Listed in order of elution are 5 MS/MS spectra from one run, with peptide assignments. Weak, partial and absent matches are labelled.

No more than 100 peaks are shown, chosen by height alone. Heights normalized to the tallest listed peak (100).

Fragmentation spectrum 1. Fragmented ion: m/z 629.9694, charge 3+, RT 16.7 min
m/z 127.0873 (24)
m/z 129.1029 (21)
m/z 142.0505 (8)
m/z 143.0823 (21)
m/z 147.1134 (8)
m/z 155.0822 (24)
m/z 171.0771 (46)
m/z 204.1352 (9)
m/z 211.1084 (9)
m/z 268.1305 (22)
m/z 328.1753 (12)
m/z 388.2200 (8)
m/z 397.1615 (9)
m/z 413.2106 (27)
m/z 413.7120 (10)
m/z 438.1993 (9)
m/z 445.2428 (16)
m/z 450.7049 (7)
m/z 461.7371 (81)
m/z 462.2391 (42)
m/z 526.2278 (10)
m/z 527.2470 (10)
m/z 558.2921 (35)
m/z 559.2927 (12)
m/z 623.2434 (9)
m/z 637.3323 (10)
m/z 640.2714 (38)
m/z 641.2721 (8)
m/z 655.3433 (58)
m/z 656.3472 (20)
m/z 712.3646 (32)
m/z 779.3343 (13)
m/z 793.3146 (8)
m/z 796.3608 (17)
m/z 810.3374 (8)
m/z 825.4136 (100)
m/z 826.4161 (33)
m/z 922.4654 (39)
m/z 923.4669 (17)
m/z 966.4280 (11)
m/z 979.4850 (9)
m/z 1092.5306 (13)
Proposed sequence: VGPP[Oxidation]GSNGNP[Oxidation]GPP[Oxidation]GPP[Oxidation]GPSGK (more likely than not)
Peak identities: 147.1134 y1 | 204.1352 y2 | 388.2200 y4 | 445.2428 y5 | 558.2921 y6 | 655.3433 y7 | 328.1753 y7 2+ | 712.3646 y8 | 825.4136 y9 | 413.2106 y9 2+ | 922.4654 y10 | 461.7371 y10 2+ | 979.4850 y11 | 1092.5306 y12 | 796.3608 b9 | 966.4280 b11 | 637.3323 y7-H2O | 779.3343 b9-NH3 | 129.1029 a2 | 127.0873 int GP-CO | 143.0823 int P[Oxidation]G-CO | 155.0822 int GP | 171.0771 int P[Oxidation]G | 211.1084 int PP[Oxidation] | 268.1305 int GPP[Oxidation] | 438.1993 int P[Oxidation]GPP[Oxidation]G | 526.2278 int PP[Oxidation]GSNG | 413.7120 y9 2+ isotope | 462.2391 y10 2+ isotope | 559.2927 y6 isotope | 656.3472 y7 isotope | 826.4161 y9 isotope | 923.4669 y10 isotope

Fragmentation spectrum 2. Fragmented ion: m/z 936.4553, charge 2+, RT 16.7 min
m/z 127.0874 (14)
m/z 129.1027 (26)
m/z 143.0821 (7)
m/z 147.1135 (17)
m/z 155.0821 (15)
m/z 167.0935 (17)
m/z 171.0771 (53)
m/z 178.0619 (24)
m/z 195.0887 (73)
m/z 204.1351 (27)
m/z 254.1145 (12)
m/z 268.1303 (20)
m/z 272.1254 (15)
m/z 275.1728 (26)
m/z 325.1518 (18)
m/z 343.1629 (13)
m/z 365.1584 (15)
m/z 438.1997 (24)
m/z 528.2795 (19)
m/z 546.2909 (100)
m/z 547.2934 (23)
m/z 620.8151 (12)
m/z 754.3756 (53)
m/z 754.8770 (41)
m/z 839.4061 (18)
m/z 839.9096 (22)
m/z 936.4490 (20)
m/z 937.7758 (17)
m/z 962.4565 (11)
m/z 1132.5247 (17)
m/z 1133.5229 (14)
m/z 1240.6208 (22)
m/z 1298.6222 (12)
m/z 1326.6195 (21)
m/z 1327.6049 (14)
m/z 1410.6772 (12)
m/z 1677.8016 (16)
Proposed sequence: GHP[Oxidation]GPP[Oxidation]GPP[Oxidation]GEQGLP[Oxidation]GTAGK (less likely)
Peak identities: 147.1135 y1 | 204.1351 y2 | 275.1728 y3 | 546.2909 y6 | 1240.6208 y13 | 620.8151 y13 2+ | 754.3756 y16 2+ | 1677.8016 y18 | 839.4061 y18 2+ | 195.0887 b2 | 365.1584 b4 | 1326.6195 b14 | 129.1027 y1-H2O | 528.2795 y6-H2O | 167.0935 a2 | 1298.6222 a14 | 936.4490 precursor 2+ | 127.0874 int GP-CO | 143.0821 int P[Oxidation]G-CO | 155.0821 int GP | 171.0771 int P[Oxidation]G | 254.1145 int P[Oxidation]GT-H2O | 268.1303 int P[Oxidation]GP | 272.1254 int P[Oxidation]GT | 325.1518 int GPP[Oxidation]G | 343.1629 int P[Oxidation]GTA | 438.1997 int P[Oxidation]GPP[Oxidation]G | 547.2934 y6 isotope | 754.8770 y16 2+ isotope | 839.9096 y18 2+ isotope

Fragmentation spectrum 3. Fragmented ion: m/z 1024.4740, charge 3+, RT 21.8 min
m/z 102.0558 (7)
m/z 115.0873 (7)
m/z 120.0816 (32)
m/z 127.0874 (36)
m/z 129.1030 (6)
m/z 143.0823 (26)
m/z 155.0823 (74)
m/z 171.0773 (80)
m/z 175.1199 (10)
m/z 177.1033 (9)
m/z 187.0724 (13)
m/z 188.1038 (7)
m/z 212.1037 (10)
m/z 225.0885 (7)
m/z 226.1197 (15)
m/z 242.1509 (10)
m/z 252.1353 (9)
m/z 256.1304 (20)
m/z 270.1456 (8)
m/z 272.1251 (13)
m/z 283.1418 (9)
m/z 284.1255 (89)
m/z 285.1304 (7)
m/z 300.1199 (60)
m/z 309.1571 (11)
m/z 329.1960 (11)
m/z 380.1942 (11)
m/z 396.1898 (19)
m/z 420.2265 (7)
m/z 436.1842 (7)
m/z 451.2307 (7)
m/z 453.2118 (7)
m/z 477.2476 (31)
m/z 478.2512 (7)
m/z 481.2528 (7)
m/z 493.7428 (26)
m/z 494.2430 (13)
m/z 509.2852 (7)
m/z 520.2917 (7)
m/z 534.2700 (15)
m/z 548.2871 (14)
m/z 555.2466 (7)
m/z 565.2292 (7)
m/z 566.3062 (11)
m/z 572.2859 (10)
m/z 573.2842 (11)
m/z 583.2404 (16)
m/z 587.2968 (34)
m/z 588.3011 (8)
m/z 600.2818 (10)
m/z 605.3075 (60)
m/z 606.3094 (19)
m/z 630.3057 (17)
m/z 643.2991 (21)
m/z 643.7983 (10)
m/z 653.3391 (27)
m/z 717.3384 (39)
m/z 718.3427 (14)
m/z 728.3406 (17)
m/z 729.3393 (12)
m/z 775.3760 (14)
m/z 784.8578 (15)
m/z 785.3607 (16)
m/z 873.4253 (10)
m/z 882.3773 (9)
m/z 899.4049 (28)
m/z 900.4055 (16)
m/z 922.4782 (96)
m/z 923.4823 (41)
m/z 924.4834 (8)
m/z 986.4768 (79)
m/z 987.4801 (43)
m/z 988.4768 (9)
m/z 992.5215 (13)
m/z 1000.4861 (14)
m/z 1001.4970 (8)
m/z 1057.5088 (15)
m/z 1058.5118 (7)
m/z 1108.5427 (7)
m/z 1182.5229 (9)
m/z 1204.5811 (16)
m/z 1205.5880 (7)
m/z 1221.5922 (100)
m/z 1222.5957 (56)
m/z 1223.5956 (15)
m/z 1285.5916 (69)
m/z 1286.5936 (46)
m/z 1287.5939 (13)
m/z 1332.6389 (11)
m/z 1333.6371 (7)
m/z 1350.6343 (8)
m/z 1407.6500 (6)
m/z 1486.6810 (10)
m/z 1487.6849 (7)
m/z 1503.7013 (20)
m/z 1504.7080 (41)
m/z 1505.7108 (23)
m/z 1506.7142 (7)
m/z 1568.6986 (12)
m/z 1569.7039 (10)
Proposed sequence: GPPGPAGAP[Oxidation]GPQGFQGNPGEP[Oxidation]GEP[Oxidation]GVSGP[Oxidation]MGPR (more likely than not)
Peak identities: 175.1199 y1 | 329.1960 y3 | 573.2842 y5 | 630.3057 y6 | 717.3384 y7 | 873.4253 y9 | 986.4768 y10 | 493.7428 y10 2+ | 1285.5916 y13 | 643.2991 y13 2+ | 1568.6986 y16 | 784.8578 y16 2+ | 155.0823 b2 | 252.1353 b3 | 309.1571 b4 | 477.2476 b6 | 534.2700 b7 | 605.3075 b8 | 775.3760 b10 | 1000.4861 b12 | 1057.5088 b13 | 1204.5811 b14 | 1332.6389 b15 | 1503.7013 b17 | 587.2968 b8-H2O | 1486.6810 b17-NH3 | 127.0874 a2 | 143.0823 int P[Oxidation]G-CO | 171.0773 int P[Oxidation]G | 187.0724 int GE | 212.1037 int NP | 226.1197 int PQ | 270.1456 int P[Oxidation]GV | 283.1418 int GPQ | 284.1255 int PGE | 300.1199 int GEP[Oxidation] | 380.1942 int PGPAG | 396.1898 int P[Oxidation]GPQ | 420.2265 int PPGPA | 451.2307 int PGPAGA | 453.2118 int P[Oxidation]GPQG | 583.2404 int PGEP[Oxidation]GE | 600.2818 int P[Oxidation]GPQGF | 102.0558 immonium E | 120.0816 immonium F | 285.1304 int PGE isotope | 478.2512 b6 isotope | 494.2430 y10 2+ isotope | 588.3011 b8-H2O isotope | 606.3094 b8 isotope | 643.7983 y13 2+ isotope | 718.3427 y7 isotope | 785.3607 y16 2+ isotope | 987.4801 y10 isotope | 988.4768 y10 2nd isotope | 1001.4970 b12 isotope | 1058.5118 b13 isotope | 1205.5880 b14 isotope | 1286.5936 y13 isotope | 1287.5939 y13 2nd isotope | 1333.6371 b15 isotope | 1487.6849 b17-NH3 isotope | 1569.7039 y16 isotope

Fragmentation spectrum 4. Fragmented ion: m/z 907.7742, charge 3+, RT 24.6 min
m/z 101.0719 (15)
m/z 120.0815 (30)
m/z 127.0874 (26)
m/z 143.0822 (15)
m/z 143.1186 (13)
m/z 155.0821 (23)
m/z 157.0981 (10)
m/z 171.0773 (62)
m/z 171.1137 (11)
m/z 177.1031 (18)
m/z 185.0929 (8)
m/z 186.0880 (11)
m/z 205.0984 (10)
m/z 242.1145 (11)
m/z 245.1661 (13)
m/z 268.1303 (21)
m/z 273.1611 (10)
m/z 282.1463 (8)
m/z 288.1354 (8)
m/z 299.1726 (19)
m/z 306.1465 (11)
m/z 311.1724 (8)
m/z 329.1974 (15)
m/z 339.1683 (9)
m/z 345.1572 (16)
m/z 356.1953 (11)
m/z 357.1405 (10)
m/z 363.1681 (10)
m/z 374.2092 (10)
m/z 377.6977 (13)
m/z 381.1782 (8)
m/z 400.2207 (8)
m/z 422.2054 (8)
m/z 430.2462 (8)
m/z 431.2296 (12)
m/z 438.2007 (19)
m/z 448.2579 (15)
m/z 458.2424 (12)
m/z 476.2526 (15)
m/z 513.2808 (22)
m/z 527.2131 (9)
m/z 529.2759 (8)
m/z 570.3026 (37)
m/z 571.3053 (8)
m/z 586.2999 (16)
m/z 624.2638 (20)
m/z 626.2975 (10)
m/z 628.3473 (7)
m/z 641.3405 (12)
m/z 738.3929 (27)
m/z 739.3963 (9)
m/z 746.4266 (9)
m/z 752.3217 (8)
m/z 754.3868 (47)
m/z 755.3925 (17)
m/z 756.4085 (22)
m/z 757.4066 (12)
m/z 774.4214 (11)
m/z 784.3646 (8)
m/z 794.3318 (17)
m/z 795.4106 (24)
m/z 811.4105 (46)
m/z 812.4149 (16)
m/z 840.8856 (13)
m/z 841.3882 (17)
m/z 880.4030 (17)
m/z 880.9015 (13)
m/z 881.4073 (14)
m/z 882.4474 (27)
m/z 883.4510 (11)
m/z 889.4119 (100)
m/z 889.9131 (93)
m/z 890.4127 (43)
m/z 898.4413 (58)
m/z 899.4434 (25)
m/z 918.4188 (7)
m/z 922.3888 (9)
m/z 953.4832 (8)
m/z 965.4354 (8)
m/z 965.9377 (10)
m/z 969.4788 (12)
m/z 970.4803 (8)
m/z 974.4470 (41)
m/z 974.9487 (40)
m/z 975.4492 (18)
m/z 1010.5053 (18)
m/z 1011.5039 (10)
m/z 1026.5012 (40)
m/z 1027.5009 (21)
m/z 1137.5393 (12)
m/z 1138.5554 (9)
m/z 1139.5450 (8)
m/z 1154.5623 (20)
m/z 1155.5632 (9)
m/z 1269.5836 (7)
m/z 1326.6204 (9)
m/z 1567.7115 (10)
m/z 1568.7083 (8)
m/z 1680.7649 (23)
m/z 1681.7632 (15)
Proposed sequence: GFTGLQGLP[Oxidation]GPP[Oxidation]GPSGDQGASGP[Oxidation]AGPSGPR (more likely than not)
Peak identities: 329.1974 y3 | 513.2808 y5 | 570.3026 y6 | 641.3405 y7 | 754.3868 y8 | 377.6977 y8 2+ | 811.4105 y9 | 898.4413 y10 | 969.4788 y11 | 1026.5012 y12 | 1154.5623 y13 | 1269.5836 y14 | 1326.6204 y15 | 1567.7115 y18 | 784.3646 y18 2+ | 1680.7649 y19 | 840.8856 y19 2+ | 889.4119 y20 2+ | 974.4470 y22 2+ | 205.0984 b2 | 306.1465 b3 | 363.1681 b4 | 476.2526 b5 | 774.4214 b8 | 1137.5393 y13-NH3 | 626.2975 y14-H2O 2+ | 880.4030 y20-H2O 2+ | 965.4354 y22-H2O 2+ | 288.1354 b3-H2O | 345.1572 b4-H2O | 458.2424 b5-H2O | 586.2999 b6-H2O | 756.4085 b8-H2O | 177.1031 a2 | 448.2579 a5 | 746.4266 a8 | 127.0874 int GP-CO | 143.0822 int P[Oxidation]G-CO | 143.1186 int GL-CO | 155.0821 int GP | 157.0981 int PS-CO | 171.0773 int P[Oxidation]G | 171.1137 int GL | 185.0929 int PS | 186.0880 int QG | 242.1145 int GPS | 268.1303 int P[Oxidation]GP | 299.1726 int GLQ | 339.1683 int P[Oxidation]AGP | 356.1953 int GLQG | 357.1405 int PSGD | 381.1782 int P[Oxidation]GPP[Oxidation] | 400.2207 int TGLQ | 438.2007 int P[Oxidation]GPP[Oxidation]G | 527.2131 int P[Oxidation]GPSGD | 101.0719 immonium Q | 120.0815 immonium F | 571.3053 y6 isotope | 755.3925 y8 isotope | 757.4066 b8-H2O isotope | 812.4149 y9 isotope | 841.3882 y19 2+ isotope | 880.9015 y20-H2O 2+ isotope | 881.4073 y20-H2O 2+ 2nd isotope | 889.9131 y20 2+ isotope | 890.4127 y20 2+ 2nd isotope | 899.4434 y10 isotope | 965.9377 y22-H2O 2+ isotope | 970.4803 y11 isotope | 974.9487 y22 2+ isotope | 975.4492 y22 2+ 2nd isotope | 1027.5009 y12 isotope | 1155.5632 y13 isotope | 1568.7083 y18 isotope | 1681.7632 y19 isotope

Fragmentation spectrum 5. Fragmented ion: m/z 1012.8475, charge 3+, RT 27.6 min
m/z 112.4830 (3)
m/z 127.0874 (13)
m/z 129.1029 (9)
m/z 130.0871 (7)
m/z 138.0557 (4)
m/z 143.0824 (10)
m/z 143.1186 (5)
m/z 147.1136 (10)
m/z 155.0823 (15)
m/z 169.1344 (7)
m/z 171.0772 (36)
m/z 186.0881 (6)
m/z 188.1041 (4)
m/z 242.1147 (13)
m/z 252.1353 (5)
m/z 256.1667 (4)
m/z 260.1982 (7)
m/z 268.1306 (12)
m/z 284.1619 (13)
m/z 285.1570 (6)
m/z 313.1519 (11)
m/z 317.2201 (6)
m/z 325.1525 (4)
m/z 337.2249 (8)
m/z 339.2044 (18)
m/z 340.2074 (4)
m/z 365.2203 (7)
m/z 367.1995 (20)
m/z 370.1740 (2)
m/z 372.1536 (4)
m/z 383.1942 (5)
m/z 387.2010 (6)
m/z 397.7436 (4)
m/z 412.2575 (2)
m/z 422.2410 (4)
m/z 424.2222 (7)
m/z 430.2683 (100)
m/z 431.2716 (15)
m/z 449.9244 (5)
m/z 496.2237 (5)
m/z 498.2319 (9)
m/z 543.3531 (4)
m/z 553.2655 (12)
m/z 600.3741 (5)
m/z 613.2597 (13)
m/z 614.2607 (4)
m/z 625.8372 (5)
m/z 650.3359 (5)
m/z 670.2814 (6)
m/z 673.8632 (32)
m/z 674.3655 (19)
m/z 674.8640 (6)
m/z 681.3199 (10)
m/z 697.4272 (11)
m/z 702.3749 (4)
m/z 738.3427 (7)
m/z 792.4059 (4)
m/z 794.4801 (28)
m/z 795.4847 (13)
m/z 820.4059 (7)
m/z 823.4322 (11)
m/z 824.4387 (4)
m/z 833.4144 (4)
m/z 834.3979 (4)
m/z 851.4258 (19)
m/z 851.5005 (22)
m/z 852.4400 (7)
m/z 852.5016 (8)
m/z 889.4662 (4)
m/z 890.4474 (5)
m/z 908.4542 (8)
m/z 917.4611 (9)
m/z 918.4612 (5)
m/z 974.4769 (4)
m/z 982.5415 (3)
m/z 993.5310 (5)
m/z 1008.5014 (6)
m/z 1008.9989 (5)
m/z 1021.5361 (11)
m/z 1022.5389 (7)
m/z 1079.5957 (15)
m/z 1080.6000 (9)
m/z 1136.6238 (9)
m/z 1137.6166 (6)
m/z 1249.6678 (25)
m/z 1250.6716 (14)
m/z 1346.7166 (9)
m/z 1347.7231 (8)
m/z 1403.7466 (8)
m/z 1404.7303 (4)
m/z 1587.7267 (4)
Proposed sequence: GIP[Oxidation]GPVGEQGLP[Oxidation]GAAGQDGPP[Oxidation]GPMGPPGLP[Oxidation]GLK (more likely than not)
Peak identities: 147.1136 y1 | 260.1982 y2 | 317.2201 y3 | 430.2683 y4 | 543.3531 y5 | 600.3741 y6 | 697.4272 y7 | 794.4801 y8 | 397.7436 y8 2+ | 851.5005 y9 | 982.5415 y10 | 1079.5957 y11 | 1136.6238 y12 | 1249.6678 y13 | 1346.7166 y14 | 673.8632 y14 2+ | 1403.7466 y15 | 702.3749 y15 2+ | 1008.5014 y22 2+ | 918.4612 y30 3+ | 284.1619 b3 | 851.4258 b9 | 908.4542 b10 | 1021.5361 b11 | 129.1029 y1-H2O | 130.0871 y1-NH3 | 412.2575 y4-H2O | 833.4144 b9-H2O | 834.3979 b9-NH3 | 890.4474 b10-H2O | 143.1186 a2 | 256.1667 a3 | 823.4322 a9 | 127.0874 int GP-CO | 143.0824 int AA | 155.0823 int GP | 171.0772 int P[Oxidation]G | 186.0881 int QG | 242.1147 int P[Oxidation]GA | 252.1353 int GPP | 268.1306 int P[Oxidation]GP | 313.1519 int P[Oxidation]GAA | 325.1525 int GPP[Oxidation]G | 365.2203 int PPGL | 367.1995 int P[Oxidation]GPV | 370.1740 int P[Oxidation]GAAG | 372.1536 int GEQG | 383.1942 int PVGE | 424.2222 int P[Oxidation]GPVG | 496.2237 int PP[Oxidation]GPM | 498.2319 int P[Oxidation]GAAGQ | 553.2655 int P[Oxidation]GPVGE | 431.2716 y4 isotope | 674.3655 y14 2+ isotope | 674.8640 y14 2+ 2nd isotope | 795.4847 y8 isotope | 824.4387 a9 isotope | 852.5016 y9 isotope | 1008.9989 y22 2+ isotope | 1022.5389 b11 isotope | 1080.6000 y11 isotope | 1250.6716 y13 isotope | 1347.7231 y14 isotope

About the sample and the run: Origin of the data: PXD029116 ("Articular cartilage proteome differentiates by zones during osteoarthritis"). The analysed material came from Homo sapiens. Sample details: material: articular cartilage; extract: deep zone. Digestion was done with trypsin. Spectra from Q Exactive.